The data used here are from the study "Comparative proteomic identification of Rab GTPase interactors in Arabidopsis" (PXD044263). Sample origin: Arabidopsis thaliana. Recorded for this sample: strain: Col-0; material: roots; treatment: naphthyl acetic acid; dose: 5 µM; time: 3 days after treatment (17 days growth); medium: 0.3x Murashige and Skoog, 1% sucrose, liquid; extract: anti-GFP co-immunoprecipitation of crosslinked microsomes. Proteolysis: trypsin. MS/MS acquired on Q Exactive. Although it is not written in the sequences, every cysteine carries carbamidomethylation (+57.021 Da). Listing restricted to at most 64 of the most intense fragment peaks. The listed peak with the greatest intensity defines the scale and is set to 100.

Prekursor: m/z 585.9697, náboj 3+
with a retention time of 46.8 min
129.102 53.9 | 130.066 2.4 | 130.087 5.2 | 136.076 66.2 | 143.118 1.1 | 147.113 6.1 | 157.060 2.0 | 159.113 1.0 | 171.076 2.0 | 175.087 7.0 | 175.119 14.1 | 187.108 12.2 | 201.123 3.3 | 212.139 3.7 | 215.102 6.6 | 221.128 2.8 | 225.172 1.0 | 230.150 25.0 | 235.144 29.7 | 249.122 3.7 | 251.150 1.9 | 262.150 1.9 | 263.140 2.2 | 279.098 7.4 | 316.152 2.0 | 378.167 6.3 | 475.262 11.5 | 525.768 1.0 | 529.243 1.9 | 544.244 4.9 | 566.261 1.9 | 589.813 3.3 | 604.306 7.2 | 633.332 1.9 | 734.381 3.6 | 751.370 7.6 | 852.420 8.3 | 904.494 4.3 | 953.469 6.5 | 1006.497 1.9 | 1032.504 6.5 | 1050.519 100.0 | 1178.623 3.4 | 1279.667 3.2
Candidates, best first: {"VYDVTKPTTFENVSR": 0.99}
Chemical formula: C78H122N20O26; Calculated mass: 1754.8839 Da; Specificity: one end was not made by the enzyme; Order not fixed by the main ion series: V1-Y2, N12-V13
Peak annotations:
129.102 53.9 <?> | 130.066 2.4 <?> | 130.087 5.2 <?> | 136.076 66.2 <Imm-Y> | 143.118 1.1 <?> | 147.113 6.1 <?> | 157.060 2.0 <?> | 159.113 1.0 <int. VS-CO> | 171.076 2.0 <?> | 175.087 7.0 <?> | 175.119 14.1 <y1> | 187.108 12.2 <int. VS> | 201.123 3.3 <int. VT> | 212.139 3.7 <int. TK-H2O> | 215.102 6.6 <int. DV> | 221.128 2.8 <int. TF-CO> | 225.172 1.0 <?> | 230.150 25.0 <int. TK> | 235.144 29.7 <a2> | 249.122 3.7 <int. TF> | 251.150 1.9 <?> | 262.150 1.9 <y2> | 263.140 2.2 <b2> | 279.098 7.4 <int. YD> | 316.152 2.0 <int. DVT> | 378.167 6.3 <b3> | 475.262 11.5 <y4> | 525.768 1.0 <y9++> | 529.243 1.9 <?> | 544.244 4.9 <?> | 566.261 1.9 <?> | 589.813 3.3 <y10++> | 604.306 7.2 <y5> | 633.332 1.9 <?> | 734.381 3.6 <?> | 751.370 7.6 <y6> | 852.420 8.3 <y7> | 904.494 4.3 <b8> | 953.469 6.5 <y8> | 1006.497 1.9 <?> | 1032.504 6.5 <y9-H2O> | 1050.519 100.0 <y9> | 1178.623 3.4 <y10> | 1279.667 3.2 <y11>